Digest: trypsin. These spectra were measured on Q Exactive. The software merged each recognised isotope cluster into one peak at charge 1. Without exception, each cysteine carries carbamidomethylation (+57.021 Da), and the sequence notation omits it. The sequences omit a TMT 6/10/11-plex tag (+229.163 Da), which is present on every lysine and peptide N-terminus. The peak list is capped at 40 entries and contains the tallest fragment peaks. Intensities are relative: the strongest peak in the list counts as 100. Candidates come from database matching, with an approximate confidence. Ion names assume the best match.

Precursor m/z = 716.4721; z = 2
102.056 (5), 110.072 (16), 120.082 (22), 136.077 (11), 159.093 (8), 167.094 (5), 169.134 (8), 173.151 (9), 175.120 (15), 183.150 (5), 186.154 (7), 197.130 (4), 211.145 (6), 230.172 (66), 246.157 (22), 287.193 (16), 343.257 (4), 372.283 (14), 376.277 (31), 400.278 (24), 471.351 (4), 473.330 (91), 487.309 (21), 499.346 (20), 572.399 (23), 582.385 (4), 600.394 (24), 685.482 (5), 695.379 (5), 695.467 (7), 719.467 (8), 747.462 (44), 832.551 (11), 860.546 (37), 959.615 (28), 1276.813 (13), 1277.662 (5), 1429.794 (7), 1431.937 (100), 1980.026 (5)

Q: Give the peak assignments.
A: y1 +K at 376.277, y2 +P at 473.330, y3 +V at 572.399, y4 +I at 685.482, y5 +F at 832.551, b1 +G at 287.193, b2 +I at 400.278, b3 +S at 487.309, b4 +L at 600.394, b5 +F at 747.462, b6 +I at 860.546, b7 +V at 959.615, b4-H2O at 582.385, a2 at 372.283, a5 at 719.467, p at 1431.937, int(VP-CO) at 169.134, int(VP) at 197.130, F immonium at 120.082, whole tag at 230.172

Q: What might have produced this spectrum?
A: GISLFIVPK, almost certain, 99%

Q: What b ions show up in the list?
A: b1, b2, b3, b4, b5, b6 and b7.